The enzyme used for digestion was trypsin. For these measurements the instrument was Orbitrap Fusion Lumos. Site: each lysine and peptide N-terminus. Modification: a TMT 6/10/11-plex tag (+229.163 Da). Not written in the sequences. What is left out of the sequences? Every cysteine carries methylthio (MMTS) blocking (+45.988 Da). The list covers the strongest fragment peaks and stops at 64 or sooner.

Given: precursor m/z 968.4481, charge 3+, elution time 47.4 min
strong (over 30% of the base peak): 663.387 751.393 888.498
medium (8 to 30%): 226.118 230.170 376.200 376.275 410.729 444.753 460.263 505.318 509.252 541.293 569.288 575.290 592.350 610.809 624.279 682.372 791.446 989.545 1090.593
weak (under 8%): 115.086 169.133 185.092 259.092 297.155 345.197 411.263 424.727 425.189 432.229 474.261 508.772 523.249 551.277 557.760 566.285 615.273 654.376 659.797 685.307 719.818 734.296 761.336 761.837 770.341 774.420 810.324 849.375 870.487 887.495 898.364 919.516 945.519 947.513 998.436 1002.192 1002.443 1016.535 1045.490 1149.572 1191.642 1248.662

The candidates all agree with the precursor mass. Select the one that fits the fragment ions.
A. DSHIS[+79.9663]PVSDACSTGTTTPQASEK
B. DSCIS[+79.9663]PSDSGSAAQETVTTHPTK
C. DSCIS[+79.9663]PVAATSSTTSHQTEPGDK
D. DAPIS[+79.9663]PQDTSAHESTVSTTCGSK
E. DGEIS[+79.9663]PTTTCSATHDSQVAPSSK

DSHIS[+79.9663]PVSDACSTGTTTPQASEK, option A.

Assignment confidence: 99%
Assignments:
- 376.275: y(1)
- 505.318: y(2)
- 592.350: y(3)
- 663.387: y(4)
- 791.446: y(5)
- 888.498: y(6)
- 444.753: y(6)^2+
- 989.545: y(7)
- 1090.593: y(8)
- 1191.642: y(9)
- 1248.662: y(10)
- 345.197: b(1)
- 432.229: b(2)
- 569.288: b(3)
- 682.372: b(4)
- 849.375: b(5)
- 425.189: b(5)^2+
- 1045.490: b(7)
- 523.249: b(7)^2+
- 624.279: b(9)^2+
- 659.797: b(10)^2+
- 734.296: b(11)^2+
- 774.420: y(5)-NH3
- 870.487: y(6)-H2O
- 551.277: b(3)-H2O
- 751.393: b(5)-H3PO4
- 376.200: b(5)-H3PO4^2+
- 424.727: b(6)-H3PO4^2+
- 947.513: b(7)-H3PO4
- 474.261: b(7)-H3PO4^2+
- 557.760: b(8)-H2O^2+
- 1149.572: b(9)-H3PO4
- 575.290: b(9)-H3PO4^2+
- 615.273: b(9)-H2O^2+
- 610.809: b(10)-H3PO4^2+
- 685.307: b(11)-H3PO4^2+
- 898.364: b(15)-H2O^2+
- 541.293: a(3)
- 654.376: a(4)
- 226.118: internal PQ
- 297.155: internal PQA
- 230.170: tag ion